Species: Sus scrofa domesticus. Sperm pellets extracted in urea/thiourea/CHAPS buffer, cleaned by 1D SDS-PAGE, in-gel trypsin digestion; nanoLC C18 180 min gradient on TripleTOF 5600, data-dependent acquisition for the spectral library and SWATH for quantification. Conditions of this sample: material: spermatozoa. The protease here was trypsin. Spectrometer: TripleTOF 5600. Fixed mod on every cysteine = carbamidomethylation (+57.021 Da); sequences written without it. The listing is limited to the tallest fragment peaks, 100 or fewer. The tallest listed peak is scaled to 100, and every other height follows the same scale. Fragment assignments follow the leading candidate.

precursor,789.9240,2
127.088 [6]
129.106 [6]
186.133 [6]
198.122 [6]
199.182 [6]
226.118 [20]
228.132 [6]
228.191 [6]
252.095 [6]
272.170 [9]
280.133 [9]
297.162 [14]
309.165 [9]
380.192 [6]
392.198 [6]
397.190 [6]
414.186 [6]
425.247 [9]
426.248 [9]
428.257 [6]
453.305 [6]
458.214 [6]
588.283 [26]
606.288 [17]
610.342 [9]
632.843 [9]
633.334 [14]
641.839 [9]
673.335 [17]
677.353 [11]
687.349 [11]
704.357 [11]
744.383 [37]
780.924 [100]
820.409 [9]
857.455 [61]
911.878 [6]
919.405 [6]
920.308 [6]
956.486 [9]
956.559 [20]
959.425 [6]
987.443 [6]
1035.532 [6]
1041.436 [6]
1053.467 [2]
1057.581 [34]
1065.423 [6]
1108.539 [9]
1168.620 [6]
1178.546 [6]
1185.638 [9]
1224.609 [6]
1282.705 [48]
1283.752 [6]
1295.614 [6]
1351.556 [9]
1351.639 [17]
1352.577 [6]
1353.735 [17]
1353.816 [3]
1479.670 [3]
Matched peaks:
198.122 → a2
226.118 → b2
272.170 → y2
280.133 → b3-NH3
606.288 → b6-NH3
632.843 → y11-H2O^2+
633.334 → y11-NH3^2+
641.839 → y11^2+
673.335 → y5
744.383 → y6
780.924 → precursor-H2O^2+
857.455 → y7
1057.581 → y9
1168.620 → y10-NH3
1185.638 → y10
1282.705 → y11
1353.735 → y12
Peptide matches:
#1 QPAPQTVLACQLPR 0.99
PTMs: only the fixed ones | Chemical formula: C68H115N21O20S | Mass error: -0.9 ppm | Bond coverage: 8 of 13 | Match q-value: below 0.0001 | Measured neutral mass: 1577.833 Da